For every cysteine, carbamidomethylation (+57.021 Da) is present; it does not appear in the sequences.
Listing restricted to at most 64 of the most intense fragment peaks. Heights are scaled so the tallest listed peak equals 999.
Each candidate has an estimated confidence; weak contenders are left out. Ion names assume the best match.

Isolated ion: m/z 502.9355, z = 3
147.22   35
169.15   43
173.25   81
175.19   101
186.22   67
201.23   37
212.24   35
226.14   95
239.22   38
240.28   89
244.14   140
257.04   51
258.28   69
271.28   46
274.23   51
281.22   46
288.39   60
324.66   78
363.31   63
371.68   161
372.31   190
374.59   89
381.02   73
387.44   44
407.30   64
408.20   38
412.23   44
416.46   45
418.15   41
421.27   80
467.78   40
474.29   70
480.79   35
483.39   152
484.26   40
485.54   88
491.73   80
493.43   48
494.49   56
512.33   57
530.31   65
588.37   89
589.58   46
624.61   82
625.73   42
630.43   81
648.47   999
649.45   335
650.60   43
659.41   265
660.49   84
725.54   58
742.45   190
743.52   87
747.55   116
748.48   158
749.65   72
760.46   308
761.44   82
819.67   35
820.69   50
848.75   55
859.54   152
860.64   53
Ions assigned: 147.22: y1 +K; 648.47: y5; 747.55: y6 +V; 374.59: y6(2+); 271.28: b2 +NR; 530.31: b5 +TGT; 659.41: b6 +E; 760.46: b7 +T; 859.54: b8 +V; 483.39: y4-H2O; 630.43: y5-H2O; 512.33: b5-H2O; 742.45: b7-H2O; 421.27: b8-H2O(2+); 244.14: y2 or y6-H2O(3+); 372.31: y3 or b3; 484.26: y4-H2O M+1; 649.45: y5 M+1; 660.49: b6 M+1; 743.52: b7-H2O M+1; 761.44: b7 M+1; 860.64: b8 M+1
Suggested sequence: NRTGTETVFEKPK (99%)
Mods: none
Precursor mass error: +0.6 ppm
Intensity explained: 58%
Bond coverage: 6 of 12
Protein: Musculoskeletal embryonic nuclear protein 1 (Mustn1, Q99JI1)
Residues: 61-73
Taxon: Mus musculus

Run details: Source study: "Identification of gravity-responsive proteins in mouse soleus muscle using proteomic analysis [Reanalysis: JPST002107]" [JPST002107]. Source species: Mus musculus. The proteins had been digested by trypsin. Instrument: LTQ Orbitrap Elite; fragmentation: CID. Low-resolution MS/MS; allow 0.5 m/z on fragment masses.